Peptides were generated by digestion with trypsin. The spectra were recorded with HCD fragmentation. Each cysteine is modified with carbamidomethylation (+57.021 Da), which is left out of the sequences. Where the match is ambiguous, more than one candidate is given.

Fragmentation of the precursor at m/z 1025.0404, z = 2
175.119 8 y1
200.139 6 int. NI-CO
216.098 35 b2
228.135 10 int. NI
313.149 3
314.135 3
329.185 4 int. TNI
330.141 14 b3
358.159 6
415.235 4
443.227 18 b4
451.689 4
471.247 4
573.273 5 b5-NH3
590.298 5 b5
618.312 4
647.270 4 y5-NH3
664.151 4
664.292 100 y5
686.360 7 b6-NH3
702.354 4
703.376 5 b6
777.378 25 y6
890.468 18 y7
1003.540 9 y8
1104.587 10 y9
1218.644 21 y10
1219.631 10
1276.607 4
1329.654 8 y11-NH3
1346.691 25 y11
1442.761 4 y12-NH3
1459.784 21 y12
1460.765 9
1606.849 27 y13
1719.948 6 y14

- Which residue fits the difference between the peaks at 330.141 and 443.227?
  That is a gap of 113.086, so it matches leucine or isoleucine (L/I) (residue mass 113.084).

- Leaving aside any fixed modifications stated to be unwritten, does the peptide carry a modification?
  No, none to report.

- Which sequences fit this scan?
  #1 NTNIFLQNTLLIPTCMR (high)

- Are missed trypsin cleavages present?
  Zero.